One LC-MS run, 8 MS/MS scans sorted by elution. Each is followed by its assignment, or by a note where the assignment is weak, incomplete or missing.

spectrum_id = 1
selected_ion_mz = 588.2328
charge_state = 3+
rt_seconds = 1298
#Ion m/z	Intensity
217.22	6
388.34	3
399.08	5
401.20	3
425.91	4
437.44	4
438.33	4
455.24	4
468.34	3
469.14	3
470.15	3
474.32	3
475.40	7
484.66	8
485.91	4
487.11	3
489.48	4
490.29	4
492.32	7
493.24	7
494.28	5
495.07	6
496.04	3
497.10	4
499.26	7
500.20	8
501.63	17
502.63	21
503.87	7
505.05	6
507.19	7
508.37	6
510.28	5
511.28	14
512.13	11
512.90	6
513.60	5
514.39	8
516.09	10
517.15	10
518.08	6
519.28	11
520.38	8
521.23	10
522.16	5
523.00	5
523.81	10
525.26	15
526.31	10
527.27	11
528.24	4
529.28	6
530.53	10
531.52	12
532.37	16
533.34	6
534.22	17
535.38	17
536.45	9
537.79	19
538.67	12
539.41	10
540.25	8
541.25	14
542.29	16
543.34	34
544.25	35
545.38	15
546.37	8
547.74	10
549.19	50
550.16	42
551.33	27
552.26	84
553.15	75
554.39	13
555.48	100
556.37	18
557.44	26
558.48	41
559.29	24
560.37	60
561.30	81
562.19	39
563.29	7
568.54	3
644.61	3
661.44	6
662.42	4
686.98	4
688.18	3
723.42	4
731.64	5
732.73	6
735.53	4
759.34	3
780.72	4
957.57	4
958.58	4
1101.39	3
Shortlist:
* NSS[Phospho]TDQGSDEEGSLQK picked at isotope +1 | 0.35
* NSST[Phospho]DQGSDEEGSLQK picked at isotope +1 | 0.15
* NS[Phospho]STDQGSDEEGSLQK picked at isotope +1 | 0.10
* NSSTDQGS[Phospho]DEEGSLQK picked at isotope +1 | 0.10
Positional isomers that this scan does not fully resolve.
Observed mass: 1761.677 Da (M+1 peak)
Annotated peaks, assuming the first: 388.34 = y3, 470.15 = b4, 475.40 = y4, 502.63 = b10-H3PO4^2+, 525.26 = y10^2+, 532.37 = y5, 533.34 = y5 13C, 542.29 = b10-H2O^2+, 555.48 = precursor-H3PO4^3+, 661.44 = y6, 1101.39 = b10

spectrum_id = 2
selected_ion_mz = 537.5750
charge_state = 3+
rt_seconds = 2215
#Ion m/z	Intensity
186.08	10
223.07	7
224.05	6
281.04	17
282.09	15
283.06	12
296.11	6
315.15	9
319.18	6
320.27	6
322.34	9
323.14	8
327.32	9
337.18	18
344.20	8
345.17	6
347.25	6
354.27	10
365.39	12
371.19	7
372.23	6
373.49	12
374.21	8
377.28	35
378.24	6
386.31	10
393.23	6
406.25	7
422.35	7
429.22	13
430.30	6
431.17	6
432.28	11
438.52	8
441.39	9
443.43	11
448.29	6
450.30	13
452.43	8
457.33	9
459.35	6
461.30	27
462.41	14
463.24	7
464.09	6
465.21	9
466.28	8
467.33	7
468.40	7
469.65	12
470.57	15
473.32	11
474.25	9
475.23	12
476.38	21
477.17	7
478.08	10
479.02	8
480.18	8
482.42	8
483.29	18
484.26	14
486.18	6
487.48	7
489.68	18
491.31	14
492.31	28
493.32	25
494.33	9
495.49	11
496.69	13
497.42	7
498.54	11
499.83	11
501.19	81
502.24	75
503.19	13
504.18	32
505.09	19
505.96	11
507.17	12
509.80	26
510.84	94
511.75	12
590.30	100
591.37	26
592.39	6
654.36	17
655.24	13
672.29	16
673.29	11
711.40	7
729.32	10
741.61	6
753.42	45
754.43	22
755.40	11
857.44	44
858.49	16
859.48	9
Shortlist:
* VY[Phospho]ESIGQYGGETVK picked at isotope +1 | 0.75
* VYES[Phospho]IGQYGGETVK picked at isotope +1 | 0.05
Positional isomers that this scan does not fully resolve.
Observed mass: 1609.703 Da (M+1 peak)
Annotated peaks, assuming the first: 315.15 = a2, 347.25 = y3, 377.28 = y7^2+, 429.22 = b7^2+, 441.39 = y8^2+, 476.38 = y4, 510.84 = b8^2+, 590.30 = y6, 591.37 = y6 13C, 672.29 = b5, 711.40 = b6-H2O, 729.32 = b6, 753.42 = y7, 754.43 = y7 13C, 857.44 = b7, 858.49 = b7 13C

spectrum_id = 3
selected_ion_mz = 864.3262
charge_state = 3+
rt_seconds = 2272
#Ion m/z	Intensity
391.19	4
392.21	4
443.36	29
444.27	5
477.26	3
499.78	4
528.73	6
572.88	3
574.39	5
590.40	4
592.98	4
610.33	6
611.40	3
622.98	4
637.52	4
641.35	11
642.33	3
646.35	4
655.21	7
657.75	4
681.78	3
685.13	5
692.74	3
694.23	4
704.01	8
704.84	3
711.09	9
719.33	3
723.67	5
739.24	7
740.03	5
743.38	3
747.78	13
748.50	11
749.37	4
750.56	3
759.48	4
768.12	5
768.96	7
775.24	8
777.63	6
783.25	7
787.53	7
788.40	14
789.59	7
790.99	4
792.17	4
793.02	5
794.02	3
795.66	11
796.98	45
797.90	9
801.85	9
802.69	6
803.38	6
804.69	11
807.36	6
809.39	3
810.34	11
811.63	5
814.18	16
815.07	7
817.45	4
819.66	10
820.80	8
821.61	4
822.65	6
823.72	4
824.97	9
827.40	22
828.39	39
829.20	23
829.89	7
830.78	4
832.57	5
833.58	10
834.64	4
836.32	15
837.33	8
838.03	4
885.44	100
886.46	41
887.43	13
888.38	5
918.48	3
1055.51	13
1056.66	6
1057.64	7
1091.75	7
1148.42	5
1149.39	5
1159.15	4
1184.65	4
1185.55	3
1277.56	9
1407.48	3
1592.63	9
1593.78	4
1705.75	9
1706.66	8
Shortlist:
* QASAS[Phospho]YDSEEEEEGLPM[Oxidation]SYDEK picked at isotope +1 | 0.50
* QAS[Phospho]ASYDSEEEEEGLPM[Oxidation]SYDEK picked at isotope +1 | 0.40
* QASASYDS[Phospho]EEEEEGLPM[Oxidation]SYDEK picked at isotope +1 | 0.10
Positional isomers that this scan does not fully resolve.
Protein's organism: Homo sapiens; Observed mass: 2589.957 Da (M+1 peak)
Annotated peaks, assuming the first: 391.19 = y3, 443.36 = y7^2+, 499.78 = y8^2+, 641.35 = y5, 642.33 = y5 13C, 704.01 = b12^2+, 719.33 = b13-H3PO4^2+, 747.78 = b14-H3PO4^2+, 788.40 = y6, 789.59 = y6 13C, 796.98 = b14^2+, 803.38 = b7, 804.69 = b15-H3PO4^2+, 885.44 = y7, 886.46 = y7 13C, 1055.51 = y9, 1056.66 = y9 13C, 1148.42 = b10, 1184.65 = y10, 1185.55 = y10 13C, 1277.56 = b11, 1592.63 = b14, 1593.78 = b14 13C, 1705.75 = b15, 1706.66 = b15 13C

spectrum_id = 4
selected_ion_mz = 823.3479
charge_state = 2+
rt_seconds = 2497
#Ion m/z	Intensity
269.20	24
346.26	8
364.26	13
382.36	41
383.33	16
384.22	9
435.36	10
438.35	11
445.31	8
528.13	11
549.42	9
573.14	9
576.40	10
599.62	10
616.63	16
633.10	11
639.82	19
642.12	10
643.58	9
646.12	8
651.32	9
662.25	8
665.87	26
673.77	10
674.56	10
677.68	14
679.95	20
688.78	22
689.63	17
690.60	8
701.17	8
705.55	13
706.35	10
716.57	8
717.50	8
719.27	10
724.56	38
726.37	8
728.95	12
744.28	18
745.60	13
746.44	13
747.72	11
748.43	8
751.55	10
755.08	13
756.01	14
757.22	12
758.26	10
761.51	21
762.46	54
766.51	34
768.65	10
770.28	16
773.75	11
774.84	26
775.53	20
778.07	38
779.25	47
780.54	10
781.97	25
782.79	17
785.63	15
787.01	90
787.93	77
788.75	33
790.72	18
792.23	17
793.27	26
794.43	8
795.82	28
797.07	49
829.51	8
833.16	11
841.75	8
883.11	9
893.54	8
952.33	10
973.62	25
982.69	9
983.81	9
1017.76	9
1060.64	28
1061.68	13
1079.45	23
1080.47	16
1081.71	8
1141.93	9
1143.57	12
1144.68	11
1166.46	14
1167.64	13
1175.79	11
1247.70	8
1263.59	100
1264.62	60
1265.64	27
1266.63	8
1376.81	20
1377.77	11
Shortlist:
* MHLPSPTDSNFY[Phospho]R picked at isotope +1 | 0.90
Matched intensity: 21%; Protein's organism: Homo sapiens; Observed mass: 1644.681 Da (M+1 peak)
Annotated peaks: 269.20 = b2, 364.26 = b3-H2O, 382.36 = b3, 662.25 = y4-NH3, 746.44 = b7-H2O, 748.43 = y5-H2O or y12-H2O^2+, 766.51 = y5, 1079.45 = y8, 1166.46 = y9, 1167.64 = y9 13C, 1263.59 = y10, 1264.62 = y10 13C, 1376.81 = y11, 1377.77 = y11 13C

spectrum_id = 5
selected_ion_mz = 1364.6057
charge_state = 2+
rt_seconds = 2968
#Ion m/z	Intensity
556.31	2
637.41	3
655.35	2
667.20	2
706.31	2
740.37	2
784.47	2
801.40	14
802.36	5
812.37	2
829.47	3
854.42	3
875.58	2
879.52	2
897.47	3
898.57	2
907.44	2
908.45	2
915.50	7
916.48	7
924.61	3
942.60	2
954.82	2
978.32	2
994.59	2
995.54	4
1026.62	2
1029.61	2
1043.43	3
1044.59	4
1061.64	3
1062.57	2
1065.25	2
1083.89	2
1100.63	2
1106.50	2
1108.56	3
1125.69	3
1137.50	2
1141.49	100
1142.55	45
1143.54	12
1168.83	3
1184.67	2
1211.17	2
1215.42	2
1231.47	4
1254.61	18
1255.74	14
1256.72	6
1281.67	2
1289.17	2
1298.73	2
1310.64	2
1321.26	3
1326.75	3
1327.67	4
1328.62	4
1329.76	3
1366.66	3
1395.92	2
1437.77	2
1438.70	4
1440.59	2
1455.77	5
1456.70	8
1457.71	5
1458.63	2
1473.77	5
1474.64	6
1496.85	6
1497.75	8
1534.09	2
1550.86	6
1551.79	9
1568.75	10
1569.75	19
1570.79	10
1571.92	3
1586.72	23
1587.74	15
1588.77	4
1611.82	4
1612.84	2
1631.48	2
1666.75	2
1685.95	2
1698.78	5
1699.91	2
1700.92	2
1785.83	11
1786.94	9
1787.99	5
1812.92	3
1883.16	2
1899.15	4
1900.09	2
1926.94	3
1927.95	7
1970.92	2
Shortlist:
* GANDQGASGALSSDLELPENPY[Phospho]SQVK picked at isotope +1 | 0.80
Observed mass: 2727.197 Da (M+1 peak)
Annotated peaks: 740.37 = b9-H2O, 801.40 = y6, 802.36 = y6 13C, 812.37 = b10-NH3, 829.47 = b10, 897.47 = y7-H2O, 898.57 = y7-H2O 13C, 915.50 = y7, 1029.61 = b12, 1044.59 = y8, 1141.49 = y9, 1142.55 = y9 13C, 1231.47 = b14, 1254.61 = y10, 1255.74 = y10 13C, 1327.67 = b15-NH3, 1328.62 = b15-NH3 13C, 1366.66 = y11-NH3, 1455.77 = b16-H2O, 1456.70 = b16-NH3, 1457.71 = b16-NH3 13C, 1473.77 = b16, 1496.85 = y12, 1568.75 = b17-H2O, 1569.75 = b17-NH3, 1570.79 = b17-NH3 13C, 1586.72 = b17, 1587.74 = b17 13C, 1611.82 = y13, 1612.84 = y13 13C, 1698.78 = y14, 1699.91 = y14 13C, 1785.83 = y15, 1786.94 = y15 13C, 1812.92 = b19, 1926.94 = b20

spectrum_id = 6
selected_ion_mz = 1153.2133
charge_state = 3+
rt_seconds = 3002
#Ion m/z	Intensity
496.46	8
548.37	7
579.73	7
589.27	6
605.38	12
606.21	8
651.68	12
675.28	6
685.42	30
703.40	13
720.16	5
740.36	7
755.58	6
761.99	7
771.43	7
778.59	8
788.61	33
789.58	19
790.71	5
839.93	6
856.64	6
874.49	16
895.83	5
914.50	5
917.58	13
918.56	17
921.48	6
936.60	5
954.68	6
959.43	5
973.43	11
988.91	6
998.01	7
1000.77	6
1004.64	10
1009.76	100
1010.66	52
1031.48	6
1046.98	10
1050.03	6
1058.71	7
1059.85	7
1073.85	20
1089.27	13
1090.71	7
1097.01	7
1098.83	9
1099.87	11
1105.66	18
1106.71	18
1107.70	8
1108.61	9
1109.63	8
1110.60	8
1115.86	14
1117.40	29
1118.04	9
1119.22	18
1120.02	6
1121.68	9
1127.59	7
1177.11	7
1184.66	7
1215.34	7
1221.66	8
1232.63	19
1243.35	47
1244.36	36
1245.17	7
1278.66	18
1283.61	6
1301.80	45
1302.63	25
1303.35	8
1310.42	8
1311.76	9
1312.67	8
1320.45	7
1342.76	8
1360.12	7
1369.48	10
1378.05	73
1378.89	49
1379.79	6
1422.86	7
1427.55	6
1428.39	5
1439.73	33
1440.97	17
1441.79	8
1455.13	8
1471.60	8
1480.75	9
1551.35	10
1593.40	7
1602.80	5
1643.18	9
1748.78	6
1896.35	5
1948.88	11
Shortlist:
* T[Phospho]PEPVVPTAPELQ[Deamidated]PSTSTDQPVTSEPTSQVTR | 0.30
* T[Phospho]PEPVVPTAPELQPSTSTDQPVTSEPTSQVTR picked at isotope +1 | 0.30
* T[Phospho]PEPVVPTAPELQPSTSTDQ[Deamidated]PVTSEPTSQVTR | 0.20
* T[Phospho]PEPVVPTAPELQPSTSTDQPVTSEPTSQ[Deamidated]VTR | 0.05
Deamidation and a 13C precursor both add about 1 Da.
Protein's organism: Homo sapiens; Observed mass: 3456.618 Da
Annotated peaks, assuming the first: 605.38 = b6-H3PO4, 651.68 = y12^2+, 685.42 = b6-H2O, 703.40 = b6, 788.61 = y7, 789.58 = y7 13C, 874.49 = b9-H3PO4, 917.58 = y8, 1004.64 = y9, 1009.76 = y19^2+, 1105.66 = y10, 1121.68 = y21-H2O^2+, 1127.59 = b21^2+, 1177.11 = b22^2+, 1301.80 = y12, 1302.63 = y12 13C, 1311.76 = b12, 1312.67 = b12 13C, 1342.76 = b13-H3PO4, 1369.48 = y26-H2O^2+, 1378.05 = y26^2+, 1422.86 = b13-H2O, 1439.73 = b14-H3PO4, 1593.40 = b31-H3PO4^2+

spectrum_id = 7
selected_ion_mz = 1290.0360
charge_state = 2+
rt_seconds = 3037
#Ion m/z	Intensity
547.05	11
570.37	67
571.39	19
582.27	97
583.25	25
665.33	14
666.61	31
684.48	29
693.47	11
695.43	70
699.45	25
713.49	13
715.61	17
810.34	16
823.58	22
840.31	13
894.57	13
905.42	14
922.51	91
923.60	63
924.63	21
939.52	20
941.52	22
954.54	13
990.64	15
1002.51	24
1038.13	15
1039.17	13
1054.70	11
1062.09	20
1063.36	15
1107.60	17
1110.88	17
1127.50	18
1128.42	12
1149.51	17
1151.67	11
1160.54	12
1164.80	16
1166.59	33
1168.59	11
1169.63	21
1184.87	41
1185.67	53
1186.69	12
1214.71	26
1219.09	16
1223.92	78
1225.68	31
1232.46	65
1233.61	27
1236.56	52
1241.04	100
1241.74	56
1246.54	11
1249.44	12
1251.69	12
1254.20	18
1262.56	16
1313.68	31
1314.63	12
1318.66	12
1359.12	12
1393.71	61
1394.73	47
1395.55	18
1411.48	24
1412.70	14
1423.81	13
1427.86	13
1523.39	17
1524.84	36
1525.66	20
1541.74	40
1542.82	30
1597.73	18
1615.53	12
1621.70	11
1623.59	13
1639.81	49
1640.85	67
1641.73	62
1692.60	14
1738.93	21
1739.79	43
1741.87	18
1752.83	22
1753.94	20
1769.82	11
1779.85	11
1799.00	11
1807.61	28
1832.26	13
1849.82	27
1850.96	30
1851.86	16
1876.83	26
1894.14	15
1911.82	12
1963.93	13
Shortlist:
* QLNY[Phospho]IQVDLEGGS[Phospho]DSDN[Deamidated]PQTPK | 0.85
Matched intensity: 39%; Protein's organism: Homo sapiens; Observed mass: 2578.057 Da
Annotated peaks: 570.37 = y5, 582.27 = b4-NH3, 583.25 = b4-NH3 13C, 684.48 = a5, 695.43 = b5-NH3, 840.31 = b6, 922.51 = b7-NH3, 923.60 = b7-NH3 13C, 939.52 = b7, 1002.51 = y9, 1054.70 = b8, 1149.51 = b9-H2O, 1169.63 = y10 or y20^2+, 1185.67 = y12-H3PO4, 1186.69 = y12-H3PO4 13C, 1241.04 = precursor-H3PO4^2+, 1640.85 = y15, 1641.73 = y15 13C, 1692.60 = b14, 1739.79 = y16, 1769.82 = y17-H3PO4, 1779.85 = b15, 1849.82 = y17-H2O, 1850.96 = y17-H2O 13C, 1876.83 = b16-H2O, 1911.82 = b17-H3PO4, 1963.93 = y18-NH3

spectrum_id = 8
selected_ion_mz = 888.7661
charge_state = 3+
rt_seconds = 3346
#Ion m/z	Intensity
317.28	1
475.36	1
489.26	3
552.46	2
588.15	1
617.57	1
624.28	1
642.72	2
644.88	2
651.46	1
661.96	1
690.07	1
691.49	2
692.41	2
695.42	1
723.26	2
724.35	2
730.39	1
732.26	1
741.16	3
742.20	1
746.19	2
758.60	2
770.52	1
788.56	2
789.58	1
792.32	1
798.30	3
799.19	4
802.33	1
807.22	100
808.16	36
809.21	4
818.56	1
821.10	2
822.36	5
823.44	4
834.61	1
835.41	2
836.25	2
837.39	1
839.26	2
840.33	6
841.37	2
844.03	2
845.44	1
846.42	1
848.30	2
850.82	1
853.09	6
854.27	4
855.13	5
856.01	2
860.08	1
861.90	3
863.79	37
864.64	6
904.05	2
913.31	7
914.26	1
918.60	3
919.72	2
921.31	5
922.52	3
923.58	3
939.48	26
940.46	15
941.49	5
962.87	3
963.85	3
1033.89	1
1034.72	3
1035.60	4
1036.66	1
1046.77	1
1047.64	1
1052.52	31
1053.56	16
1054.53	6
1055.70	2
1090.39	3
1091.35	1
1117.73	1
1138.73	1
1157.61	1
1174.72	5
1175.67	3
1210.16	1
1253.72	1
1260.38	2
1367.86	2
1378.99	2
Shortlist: unknown
Observed mass: 2663.276 Da

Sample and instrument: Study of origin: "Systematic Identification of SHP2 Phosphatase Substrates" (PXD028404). In terms of species, the sample is from Homo sapiens. Conditions of this sample: strain: HEK293 SHP2 knockout; material: cells; genotype: SHP2 C459S/D425A substrate-trapping mutant; treatment: EGF; extract: global, PT66 phosphotyrosine antibody and PolyMAC enrichment. Digestion: trypsin. Acquisition details: instrument LTQ Orbitrap Velos, fragmentation CID. Low-resolution MS/MS; allow 0.5 m/z on fragment masses.